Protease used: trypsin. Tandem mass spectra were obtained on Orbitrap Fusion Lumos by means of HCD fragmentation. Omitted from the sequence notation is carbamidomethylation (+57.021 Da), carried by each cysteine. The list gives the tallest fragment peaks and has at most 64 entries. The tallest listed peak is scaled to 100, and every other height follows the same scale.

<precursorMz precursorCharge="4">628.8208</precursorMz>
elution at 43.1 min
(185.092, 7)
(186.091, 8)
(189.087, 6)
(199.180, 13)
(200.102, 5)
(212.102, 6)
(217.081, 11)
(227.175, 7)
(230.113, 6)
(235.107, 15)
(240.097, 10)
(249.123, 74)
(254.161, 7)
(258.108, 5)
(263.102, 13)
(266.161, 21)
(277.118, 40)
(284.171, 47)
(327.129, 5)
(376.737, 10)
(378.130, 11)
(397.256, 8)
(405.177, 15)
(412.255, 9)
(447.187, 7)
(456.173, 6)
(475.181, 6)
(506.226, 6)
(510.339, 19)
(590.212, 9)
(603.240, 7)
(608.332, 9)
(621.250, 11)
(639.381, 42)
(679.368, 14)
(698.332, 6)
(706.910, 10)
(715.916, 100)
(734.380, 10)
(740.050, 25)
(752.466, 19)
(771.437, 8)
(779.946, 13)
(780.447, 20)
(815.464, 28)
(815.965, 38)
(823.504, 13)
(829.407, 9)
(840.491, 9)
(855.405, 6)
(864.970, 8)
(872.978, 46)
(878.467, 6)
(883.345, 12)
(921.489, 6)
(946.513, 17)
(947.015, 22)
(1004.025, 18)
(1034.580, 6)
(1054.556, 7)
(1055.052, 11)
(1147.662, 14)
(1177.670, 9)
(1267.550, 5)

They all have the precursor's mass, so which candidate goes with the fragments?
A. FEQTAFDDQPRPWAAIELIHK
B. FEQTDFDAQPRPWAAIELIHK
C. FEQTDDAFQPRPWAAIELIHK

Answer B: FEQTDFDAQPRPWAAIELIHK.

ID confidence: 0.99
Interpreted peaks:
189.087: int. TD-CO
199.180: int. LI-CO
200.102: int. AQ
212.102: int. QT-H2O
217.081: int. TD
227.175: int. LI
230.113: int. QT
235.107: int. DF-CO
240.097: int. EQ-H2O
249.123: a2
254.161: int. PR
258.108: int. EQ
263.102: int. DF
266.161: y2-H2O
277.118: b2
284.171: y2
376.737: y6++
378.130: int. DFD
397.256: y3
405.177: b3
412.255: y7++
506.226: b4
510.339: y4
603.240: b5-H2O
608.332: int. PRPWA
621.250: b5
639.381: y5
679.368: int. PRPWAA
706.910: y12-H2O++
715.916: y12++
752.466: y6
771.437: y13-NH3++
779.946: y13++
780.447: y13++ isotope
815.464: y14++
815.965: y14++ isotope
823.504: y7
872.978: y15++
883.345: b7
946.513: y16++
947.015: y16++ isotope
1004.025: y17++
1054.556: y18++
1055.052: y18++ isotope
1177.670: y10